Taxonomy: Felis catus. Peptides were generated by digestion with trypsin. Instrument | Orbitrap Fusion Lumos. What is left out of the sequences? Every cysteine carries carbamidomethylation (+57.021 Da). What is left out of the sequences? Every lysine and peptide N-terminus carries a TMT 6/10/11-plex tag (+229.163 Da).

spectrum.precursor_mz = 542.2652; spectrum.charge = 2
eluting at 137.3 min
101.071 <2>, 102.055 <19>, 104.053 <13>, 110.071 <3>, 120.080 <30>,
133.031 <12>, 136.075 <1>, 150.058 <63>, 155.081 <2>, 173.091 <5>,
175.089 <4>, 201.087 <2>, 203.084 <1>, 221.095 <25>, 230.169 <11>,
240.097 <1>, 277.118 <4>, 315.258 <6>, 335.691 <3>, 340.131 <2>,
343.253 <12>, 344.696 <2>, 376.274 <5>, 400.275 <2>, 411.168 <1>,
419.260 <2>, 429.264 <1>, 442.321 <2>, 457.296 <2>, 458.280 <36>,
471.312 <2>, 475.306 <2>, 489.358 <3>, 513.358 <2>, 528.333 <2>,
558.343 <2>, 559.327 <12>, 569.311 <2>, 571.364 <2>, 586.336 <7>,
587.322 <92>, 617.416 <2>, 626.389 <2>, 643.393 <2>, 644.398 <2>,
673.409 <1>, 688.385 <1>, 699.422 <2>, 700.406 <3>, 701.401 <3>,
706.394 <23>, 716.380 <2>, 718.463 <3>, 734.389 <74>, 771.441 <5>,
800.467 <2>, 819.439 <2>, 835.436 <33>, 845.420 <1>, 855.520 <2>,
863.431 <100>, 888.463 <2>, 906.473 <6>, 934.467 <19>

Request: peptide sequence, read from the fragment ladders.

Precursor m/z 542.2652, charge 2+, neutral mass 1082.516 Da.

b series, N-terminal end first, starting from the mass of a proton (1.007):
b1 343.253: +342.246 = L/I with the terminal +229.16
b2 458.280: +115.027 = D
b3 587.322: +129.042 = E
b4 734.389: +147.067 = F
b5 863.431: +129.042 = E
b6 934.467: +71.036 = A
Interval from the last b ion to the full peptide (MH+ less H2O): 131.05 = M

The match is IDEFEAM (calculated mass 1082.516 Da). The ladders do not distinguish L from I.

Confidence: 99%
Fragment annotation: {"immonium E": 102.055, "immonium M": 104.053, "immonium F": 120.080, "y1": 150.058, "internal EA-28": 173.091, "internal EA": 201.087, "y2-18": 203.084, "y2": 221.095, "tag ion": 230.169, "internal EF": 277.118, "a1": 315.258, "b1": 343.253, "b2": 458.280, "a3": 559.327, "b3-18": 569.311, "b3": 587.322, "a4": 706.394, "b4-18": 716.380, "b4": 734.389, "a5": 835.436, "b5-18": 845.420, "b5": 863.431, "a6": 906.473, "b6": 934.467}